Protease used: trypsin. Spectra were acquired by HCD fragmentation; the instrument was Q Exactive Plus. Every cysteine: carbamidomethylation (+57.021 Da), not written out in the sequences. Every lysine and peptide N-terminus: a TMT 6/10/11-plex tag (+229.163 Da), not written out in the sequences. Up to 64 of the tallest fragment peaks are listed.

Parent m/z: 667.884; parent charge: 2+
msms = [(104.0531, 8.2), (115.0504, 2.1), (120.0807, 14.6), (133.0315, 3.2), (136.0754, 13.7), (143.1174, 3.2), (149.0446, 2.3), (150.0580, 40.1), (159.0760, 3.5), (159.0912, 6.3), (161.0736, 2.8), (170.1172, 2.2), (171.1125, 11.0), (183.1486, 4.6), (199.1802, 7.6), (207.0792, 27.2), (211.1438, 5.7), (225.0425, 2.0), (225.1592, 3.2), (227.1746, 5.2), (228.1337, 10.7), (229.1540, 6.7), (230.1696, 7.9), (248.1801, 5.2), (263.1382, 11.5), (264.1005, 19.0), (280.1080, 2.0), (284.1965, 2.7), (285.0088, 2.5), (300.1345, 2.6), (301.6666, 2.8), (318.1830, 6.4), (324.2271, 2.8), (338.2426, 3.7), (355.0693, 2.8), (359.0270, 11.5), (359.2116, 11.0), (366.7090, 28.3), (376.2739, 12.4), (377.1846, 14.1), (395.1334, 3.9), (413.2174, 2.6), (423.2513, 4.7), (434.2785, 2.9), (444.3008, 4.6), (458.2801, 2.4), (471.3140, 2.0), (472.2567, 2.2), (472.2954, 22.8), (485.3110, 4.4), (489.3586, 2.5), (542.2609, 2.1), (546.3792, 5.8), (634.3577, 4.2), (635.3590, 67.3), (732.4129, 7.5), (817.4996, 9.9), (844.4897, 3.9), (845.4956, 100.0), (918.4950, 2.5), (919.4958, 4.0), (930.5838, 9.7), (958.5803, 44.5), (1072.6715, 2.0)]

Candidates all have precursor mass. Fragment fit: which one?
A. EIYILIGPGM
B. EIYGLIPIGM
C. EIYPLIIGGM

Select C (EIYPLIIGGM). Matched b and y ion counts: 5 for A, 5 for B and 10 for C.

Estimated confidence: almost certain, 99%
Fragment ions:
imm(M) 104.05
GG internal 115.05
imm(Y) 136.08
IG-CO internal 143.12
y1 150.06
IG internal 171.11
PL-CO internal 183.15
LI-CO internal 199.18
y2 207.08
PL internal 211.14
LI internal 227.17
IGG internal 228.13
cleaved tag 230.17
y3 264.10
IIG internal 284.20
PLI internal 324.23
b1 359.21
y4 377.18
a2 444.30
b2 472.30
b3 635.36
b4 732.41
a5 817.50
b5 845.50
a6 930.58
b6 958.58